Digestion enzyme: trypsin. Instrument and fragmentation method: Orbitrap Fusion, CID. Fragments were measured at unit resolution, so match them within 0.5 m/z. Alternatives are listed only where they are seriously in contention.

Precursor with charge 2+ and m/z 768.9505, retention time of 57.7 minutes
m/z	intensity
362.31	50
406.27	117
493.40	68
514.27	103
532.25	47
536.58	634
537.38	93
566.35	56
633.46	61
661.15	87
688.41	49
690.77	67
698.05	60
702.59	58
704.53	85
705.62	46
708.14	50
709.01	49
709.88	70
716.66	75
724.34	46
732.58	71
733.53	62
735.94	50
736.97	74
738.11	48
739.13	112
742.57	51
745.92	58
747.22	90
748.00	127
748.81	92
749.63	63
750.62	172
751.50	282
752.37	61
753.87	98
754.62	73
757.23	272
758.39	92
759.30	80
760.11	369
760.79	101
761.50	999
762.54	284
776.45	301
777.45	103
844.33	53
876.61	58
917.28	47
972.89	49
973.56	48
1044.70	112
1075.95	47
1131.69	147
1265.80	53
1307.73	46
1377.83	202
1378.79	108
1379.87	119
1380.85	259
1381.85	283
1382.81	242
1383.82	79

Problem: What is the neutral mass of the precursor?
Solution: Neutral mass = 2 × (m/z − 1.00728) = 1535.886 Da.

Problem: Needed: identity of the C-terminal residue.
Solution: Arginine, R.

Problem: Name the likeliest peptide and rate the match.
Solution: [TMTpro]-TSPADGK[TMTpro]PR (98%)

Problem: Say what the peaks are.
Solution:
* 704.53 = y3+
* 761.50 = y4+
* 876.61 = y5+
* 1044.70 = y7+
* 1131.69 = y8+
* 566.35 = y8++
* 406.27 = b1+
* 493.40 = b2+
* 776.45 = b5+
* 1265.80 = b7+
* 760.11 = precursor-H2O++
* 760.79 = precursor-NH3++
* 705.62 = y3+ isotope
* 762.54 = y4+ isotope
* 777.45 = b5+ isotope

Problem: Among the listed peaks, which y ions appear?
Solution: y3, y4, y5, y7 and y8.